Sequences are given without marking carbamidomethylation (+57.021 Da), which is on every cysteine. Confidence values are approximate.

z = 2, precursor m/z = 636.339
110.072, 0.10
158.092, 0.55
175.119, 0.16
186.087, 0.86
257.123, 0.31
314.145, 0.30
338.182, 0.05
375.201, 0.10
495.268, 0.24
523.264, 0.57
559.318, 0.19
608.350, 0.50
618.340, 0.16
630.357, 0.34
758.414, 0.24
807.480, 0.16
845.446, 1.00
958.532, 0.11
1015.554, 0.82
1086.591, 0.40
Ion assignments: {"175.119": "y1+", "375.201": "y3+", "559.318": "y5+", "630.357": "y6+", "758.414": "y7+", "845.446": "y8+", "958.532": "y9+", "1015.554": "y10+", "1086.591": "y11+", "186.087": "b2+", "257.123": "b3+", "314.145": "b4+", "158.092": "a2+"}
Putative peptide: NAAGLSQAALAER - 99%
Modified residues: none
Formula: C52H90N18O19
Calculated mass: 1270.6630 Da
Cleavages seen: 9 of 12
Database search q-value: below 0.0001
Protein: XRE family transcriptional regulator (PP_2232, Q88KQ8)
Species: Pseudomonas putida
Measured neutral mass: 1270.663 Da
Order not fixed by the main ion series: N1-A2, A9-L10, A11-E12

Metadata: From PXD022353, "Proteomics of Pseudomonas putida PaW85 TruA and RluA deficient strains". Sample source (organism): Pseudomonas putida KT2440. The sample: strain: PaW85 (KT2440 isogenic); material: whole cells; genotype: wild type; medium: M9 glucose + casamino acids; time: mid-log phase. Enzyme: trypsin. Instrument used: LTQ Orbitrap XL.